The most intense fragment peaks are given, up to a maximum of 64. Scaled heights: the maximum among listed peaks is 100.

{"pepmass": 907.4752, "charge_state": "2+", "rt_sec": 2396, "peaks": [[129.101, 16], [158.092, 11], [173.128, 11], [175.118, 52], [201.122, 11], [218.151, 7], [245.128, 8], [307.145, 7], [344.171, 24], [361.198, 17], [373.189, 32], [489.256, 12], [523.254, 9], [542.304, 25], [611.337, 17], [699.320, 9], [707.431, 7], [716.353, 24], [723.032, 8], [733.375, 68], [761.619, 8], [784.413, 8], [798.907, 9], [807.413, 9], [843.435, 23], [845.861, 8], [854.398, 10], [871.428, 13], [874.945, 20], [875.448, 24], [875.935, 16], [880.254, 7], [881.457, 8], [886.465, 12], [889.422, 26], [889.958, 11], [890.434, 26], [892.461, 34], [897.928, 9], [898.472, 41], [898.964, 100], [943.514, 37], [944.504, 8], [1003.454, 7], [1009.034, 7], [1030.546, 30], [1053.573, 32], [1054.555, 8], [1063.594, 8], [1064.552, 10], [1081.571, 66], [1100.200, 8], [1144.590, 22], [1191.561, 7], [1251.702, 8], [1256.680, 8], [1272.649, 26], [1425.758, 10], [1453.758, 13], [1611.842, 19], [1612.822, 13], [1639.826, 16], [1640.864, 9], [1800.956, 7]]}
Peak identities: 158.092 is y1-NH3 | 173.128 is a2 | 175.118 is y1 | 201.122 is b2 | 245.128 is int. PF | 344.171 is y2-NH3 | 361.198 is y2 | 373.189 is int. PFQ | 489.256 is y3 | 542.304 is b5 | 716.353 is y5-NH3 | 733.375 is y5 | 784.413 is b7 | 798.907 is y13-NH3++ | 807.413 is y13++ | 854.398 is b8-NH3 | 871.428 is b8 | 898.472 is precursor-H2O++ | 898.964 is precursor-NH3++ | 943.514 is y7 | 1030.546 is y8 | 1053.573 is a10 | 1064.552 is b10-NH3 | 1081.571 is b10 | 1144.590 is y9 | 1272.649 is y10 | 1425.758 is a13 | 1453.758 is b13 | 1611.842 is a14 | 1639.826 is b14
Best hit: SLGQRQNSPLPFQWR
Reliability: 99%
Mass error: -1.4 ppm
Cleavages seen: 9 of 14
Observed mass: 1812.936 Da
Residues whose order the peaks leave open: S1-L2, G3-R5, P9-L10, P11-F12

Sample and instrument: Sample details: run type: standard. The spectra were recorded with HCD fragmentation. Sample: chemically synthesised peptides.